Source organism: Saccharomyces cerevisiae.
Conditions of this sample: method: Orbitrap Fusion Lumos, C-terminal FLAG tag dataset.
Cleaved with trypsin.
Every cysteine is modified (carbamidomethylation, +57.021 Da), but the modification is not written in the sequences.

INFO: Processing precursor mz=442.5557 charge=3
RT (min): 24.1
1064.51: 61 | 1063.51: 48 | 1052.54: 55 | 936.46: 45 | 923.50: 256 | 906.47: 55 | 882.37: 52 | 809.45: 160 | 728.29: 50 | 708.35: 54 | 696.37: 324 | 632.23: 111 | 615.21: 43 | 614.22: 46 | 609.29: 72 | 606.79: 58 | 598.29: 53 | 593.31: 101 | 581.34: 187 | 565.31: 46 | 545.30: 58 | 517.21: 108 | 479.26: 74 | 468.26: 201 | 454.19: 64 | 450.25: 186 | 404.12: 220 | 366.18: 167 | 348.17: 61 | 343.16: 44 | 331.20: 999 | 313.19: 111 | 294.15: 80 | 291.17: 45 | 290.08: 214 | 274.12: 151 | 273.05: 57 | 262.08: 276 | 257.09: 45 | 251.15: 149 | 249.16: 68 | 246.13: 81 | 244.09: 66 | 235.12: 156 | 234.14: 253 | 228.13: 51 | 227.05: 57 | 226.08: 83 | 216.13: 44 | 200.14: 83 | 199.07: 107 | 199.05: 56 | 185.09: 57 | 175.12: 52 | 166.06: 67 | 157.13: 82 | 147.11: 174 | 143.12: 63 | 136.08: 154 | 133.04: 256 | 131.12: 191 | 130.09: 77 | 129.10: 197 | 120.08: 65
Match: ICENLDIHPSK - secure, 99%
Mods: only the fixed ones; Molecular formula: C56H92N16O19S; Mass error: +0.6 ppm; Bonds covered: 10 of 10; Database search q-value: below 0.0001; Protein match: Ribose-phosphate pyrophosphokinase 5 (PRS5, Q12265); Residues: 21-31; Species: Saccharomyces cerevisiae; Observed mass: 1324.645 Da
Identified fragments: y3 = 331.20 | y6 = 696.37 | int(CE-CO) = 262.08 | y8 = 923.50 | imm(C(cam)) = 133.04 | y2 = 234.14 | int(CEN) = 404.12 | int(CE) = 290.08 | y4 = 468.26 | y1-H2O = 129.10 | y5 = 581.34 | y4-H2O = 450.25 | y1 = 147.11 | int(DIH) = 366.18 | y7 = 809.45 | int(HP) = 235.12 | b2 = 274.12 | int(IH) = 251.15 | y3-H2O = 313.19 | b4 = 517.21 | int(NL-CO) = 200.14 | int(EN-H2O) = 226.08 | a2 = 246.13 | y1-NH3 = 130.09 | int(LDIH) = 479.26 | int(EN) = 244.09 | y10++ = 606.79 | int(PS) = 185.09 | y9 = 1052.54 | y8-NH3 = 906.47 | int(NL) = 228.13 | b6-NH3 = 728.29 | y5++ = 291.17 | y2-H2O = 216.13 | int(NLD) = 343.16